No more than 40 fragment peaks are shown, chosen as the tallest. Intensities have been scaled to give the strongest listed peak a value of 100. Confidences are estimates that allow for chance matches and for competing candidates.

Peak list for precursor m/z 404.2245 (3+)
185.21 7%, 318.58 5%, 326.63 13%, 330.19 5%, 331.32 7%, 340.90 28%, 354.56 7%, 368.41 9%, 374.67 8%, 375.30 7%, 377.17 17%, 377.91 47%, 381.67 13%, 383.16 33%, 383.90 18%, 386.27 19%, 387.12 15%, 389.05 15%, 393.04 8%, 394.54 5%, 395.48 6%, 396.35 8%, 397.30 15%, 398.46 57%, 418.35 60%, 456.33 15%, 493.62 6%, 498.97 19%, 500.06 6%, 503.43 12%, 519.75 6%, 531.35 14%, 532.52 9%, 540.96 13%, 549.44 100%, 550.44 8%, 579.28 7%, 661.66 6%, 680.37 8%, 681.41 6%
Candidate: LWHNELSALK
Match confidence: near certain, 99%
Not ruled out: none
Mods: none; Theoretical neutral mass: 1209.6506 Da; Precursor mass error: +0.9 ppm; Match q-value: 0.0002; Measured neutral mass: 1209.652 Da
Fragment annotation: [(331.32, "y3"), (340.90, "b5++"), (397.30, "b6++"), (398.46, "precursor-H2O+++"), (418.35, "y4"), (456.33, "y8++"), (531.35, "y5"), (549.44, "y9++"), (680.37, "b5")]

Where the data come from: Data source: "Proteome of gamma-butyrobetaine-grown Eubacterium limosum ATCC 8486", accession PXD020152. Source organism: Eubacterium limosum. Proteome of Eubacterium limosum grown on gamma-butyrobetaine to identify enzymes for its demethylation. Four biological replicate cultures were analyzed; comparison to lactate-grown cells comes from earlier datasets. Sample conditions: strain: ATCC 8486; genome: CP019962.1; material: cells; treatment: gamma-butyrobetaine as growth substrate; dose: 50 mM; medium: defined anaerobic low salt medium. Peptides were produced with trypsin as the protease. Source instrument: Orbitrap Fusion. The fragment scans are low resolution (about ±0.5 m/z).